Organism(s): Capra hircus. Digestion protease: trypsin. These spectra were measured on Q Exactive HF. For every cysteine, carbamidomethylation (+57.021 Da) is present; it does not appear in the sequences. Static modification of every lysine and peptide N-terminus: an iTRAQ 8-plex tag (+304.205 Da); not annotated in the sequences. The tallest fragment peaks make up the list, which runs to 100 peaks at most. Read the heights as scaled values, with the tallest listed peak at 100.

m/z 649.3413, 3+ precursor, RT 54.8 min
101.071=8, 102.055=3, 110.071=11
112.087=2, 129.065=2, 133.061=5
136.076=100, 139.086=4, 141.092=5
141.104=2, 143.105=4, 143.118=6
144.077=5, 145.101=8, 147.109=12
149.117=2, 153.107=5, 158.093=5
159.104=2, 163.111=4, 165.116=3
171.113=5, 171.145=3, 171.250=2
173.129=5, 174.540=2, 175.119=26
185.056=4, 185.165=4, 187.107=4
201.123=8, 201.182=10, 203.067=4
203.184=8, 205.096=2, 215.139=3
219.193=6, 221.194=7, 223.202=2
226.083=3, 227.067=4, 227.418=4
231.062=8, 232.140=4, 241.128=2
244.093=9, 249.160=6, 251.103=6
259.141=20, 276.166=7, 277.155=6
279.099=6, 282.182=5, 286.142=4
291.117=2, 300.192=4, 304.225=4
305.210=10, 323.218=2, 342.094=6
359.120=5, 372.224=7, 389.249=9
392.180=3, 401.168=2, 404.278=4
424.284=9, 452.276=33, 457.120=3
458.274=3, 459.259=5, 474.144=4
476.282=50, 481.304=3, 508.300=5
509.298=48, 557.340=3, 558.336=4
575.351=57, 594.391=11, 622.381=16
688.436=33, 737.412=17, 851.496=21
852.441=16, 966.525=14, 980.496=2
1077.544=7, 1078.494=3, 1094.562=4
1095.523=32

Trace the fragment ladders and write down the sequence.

Taking the precursor at m/z 649.3413 with its charge of 3+, we get a neutral mass of 1945.002 Da.

y series, read from the C-terminus, beginning at water plus a proton (19.018):
y1 175.119: +156.101 = R
y2 276.166: +101.047 = T
y3 389.249: +113.083 = L/I
y4 476.282: +87.033 = S
y5 575.351: +99.069 = V
y6 688.436: +113.085 = L/I
y7 851.496: +163.060 = Y
y8 966.525: +115.029 = D
Final y -> MH+: 979.48 = a gap, left open

b ions, from the N-terminus, starting at a proton (1.007):
b1 452.276: +451.269 = F with the terminal +304.21
b2 509.298: +57.022 = G
b3 622.381: +113.083 = L/I
b4 737.412: +115.031 = D
b5 852.441: +115.029 = D
b6 980.496: +128.055 = Q
b7 1095.523: +115.027 = D

FGIDDQDYLVSLTR matches; calculated mass 1945.010 Da. Telling L from I takes more than these masses.

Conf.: 0.99
Ion assignments: 136.076 (imm Y); 575.351 (y5); 476.282 (y4); 509.298 (b2); 452.276 (b1); 688.436 (y6); 1095.523 (b7); 175.119 (y1); 851.496 (y7); 259.141 (y2-NH3); 737.412 (b4); 622.381 (b3); 852.441 (b5); 966.525 (y8); 594.391 (a3); 305.210 (whole tag); 244.093 (internal-DQ); 389.249 (y3); 424.284 (a1); 231.062 (internal-DD); 201.123 (internal-SL); 101.071 (imm Q); 276.166 (y2); 372.224 (y3-NH3); 143.118 (internal-GI-CO); 251.103 (internal-DY-CO); 277.155 (internal-YL); 249.160 (internal-YL-CO); 279.099 (internal-DY); 173.129 (internal-SL-CO); 158.093 (y1-NH3); 359.120 (internal-DDQ); 282.182 (internal-LVS-H2O); 459.259 (y4-NH3); 171.113 (internal-GI); 203.067 (internal-DD-CO); 300.192 (internal-LVS); 474.144 (internal-DDQD); 187.107 (internal-VS); 458.274 (y4-H2O); 392.180 (internal-DYL); 215.139 (internal-LT); 557.340 (y5-H2O); 1078.494 (b7-NH3); 481.304 (a2); 112.087 (imm R-NH3); 401.168 (internal-GIDD); 980.496 (b6)